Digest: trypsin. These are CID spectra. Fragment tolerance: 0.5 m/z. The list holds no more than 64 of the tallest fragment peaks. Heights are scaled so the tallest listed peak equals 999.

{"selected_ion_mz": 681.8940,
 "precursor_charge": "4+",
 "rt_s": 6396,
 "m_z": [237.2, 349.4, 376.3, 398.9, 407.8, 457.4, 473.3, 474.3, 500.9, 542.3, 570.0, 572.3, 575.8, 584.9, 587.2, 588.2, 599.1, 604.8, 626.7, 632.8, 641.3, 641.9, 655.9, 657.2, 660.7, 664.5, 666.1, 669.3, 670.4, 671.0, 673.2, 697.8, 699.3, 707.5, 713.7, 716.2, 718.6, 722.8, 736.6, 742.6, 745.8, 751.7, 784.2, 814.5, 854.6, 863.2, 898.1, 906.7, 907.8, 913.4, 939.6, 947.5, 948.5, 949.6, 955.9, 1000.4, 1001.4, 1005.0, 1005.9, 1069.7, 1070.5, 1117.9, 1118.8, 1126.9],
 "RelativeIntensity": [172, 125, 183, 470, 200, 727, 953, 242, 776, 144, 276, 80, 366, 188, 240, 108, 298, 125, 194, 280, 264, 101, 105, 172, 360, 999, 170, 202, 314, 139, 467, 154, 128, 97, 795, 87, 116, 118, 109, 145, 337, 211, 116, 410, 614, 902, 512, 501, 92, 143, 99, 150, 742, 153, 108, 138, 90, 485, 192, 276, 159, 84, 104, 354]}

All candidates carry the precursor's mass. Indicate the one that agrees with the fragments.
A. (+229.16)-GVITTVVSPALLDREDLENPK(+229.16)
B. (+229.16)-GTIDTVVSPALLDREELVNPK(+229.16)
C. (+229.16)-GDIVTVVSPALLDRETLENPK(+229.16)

The answer is C, (+229.16)-GDIVTVVSPALLDRETLENPK(+229.16). Matched fragment ions of the b and y series: 13 for A, 11 for B and 22 for C.

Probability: 99%
Labelled peaks:
473.3  y2
863.2  y13++
948.5  b16++
898.1  b15++
906.7  y14++
1005.0  b17++
814.5  b6 or y12++
575.8  y13+++ or b10-H2O++
1126.9  b19++
1069.7  b18++ or a9
641.3  b11++
474.3  y2 13C
587.2  y3
584.9  b10++
376.3  y1
237.2  y2++
666.1  y9++
697.8  b12++
671.0  y16+++
1000.4  b8
604.8  y14+++
722.8  y10++
955.9  y15++
588.2  y3 13C
939.6  b16-H2O++
1001.4  b8 13C